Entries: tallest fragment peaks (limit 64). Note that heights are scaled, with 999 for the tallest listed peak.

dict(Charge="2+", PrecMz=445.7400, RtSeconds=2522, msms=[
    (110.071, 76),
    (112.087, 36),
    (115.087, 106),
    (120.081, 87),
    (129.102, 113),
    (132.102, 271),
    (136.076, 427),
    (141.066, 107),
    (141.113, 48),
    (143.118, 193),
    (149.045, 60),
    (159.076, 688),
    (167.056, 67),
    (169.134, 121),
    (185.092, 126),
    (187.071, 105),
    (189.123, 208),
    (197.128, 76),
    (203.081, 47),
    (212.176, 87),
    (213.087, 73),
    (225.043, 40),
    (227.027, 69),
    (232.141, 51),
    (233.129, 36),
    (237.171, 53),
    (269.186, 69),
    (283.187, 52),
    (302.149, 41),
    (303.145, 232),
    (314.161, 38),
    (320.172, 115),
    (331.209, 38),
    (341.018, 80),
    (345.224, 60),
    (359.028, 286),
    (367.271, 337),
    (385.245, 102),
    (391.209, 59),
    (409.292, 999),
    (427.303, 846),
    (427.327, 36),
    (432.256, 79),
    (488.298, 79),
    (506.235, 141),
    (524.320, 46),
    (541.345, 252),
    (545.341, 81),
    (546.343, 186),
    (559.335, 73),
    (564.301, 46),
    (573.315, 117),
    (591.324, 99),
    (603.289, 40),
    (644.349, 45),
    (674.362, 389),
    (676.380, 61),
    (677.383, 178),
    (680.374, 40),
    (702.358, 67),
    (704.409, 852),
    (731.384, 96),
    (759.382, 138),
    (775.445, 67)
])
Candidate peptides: {"DAYRPVGL": "99%"}
Modified residues: none
Elemental formula: C40H63N11O12
Precursor mass error: -0.4 ppm
Bonds covered: 7 of 7
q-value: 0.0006
Order not fixed by the main ion series: none
Peak assignments:
112.087: imm. R-NH3
132.102: y1
136.076: imm. Y
159.076: a2
187.071: b2
189.123: y2
302.149: b5^2
385.245: y4
391.209: internal AYR
506.235: b4
524.320: y5-NH3
541.345: y5
603.289: b5
674.362: a6
702.358: b6
704.409: y6
731.384: a7
759.382: b7
775.445: y7

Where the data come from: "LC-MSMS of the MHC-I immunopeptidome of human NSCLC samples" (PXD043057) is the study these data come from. The sample material stems from Homo sapiens. Experimental condition: material: lung tumor tissue; clinical group: non-small cell lung carcinoma; extract: MHC class I immunoprecipitation (W6/32), eluted peptides. No digest: the peptides were measured without adding a protease. Instrument for these spectra: orbitrap.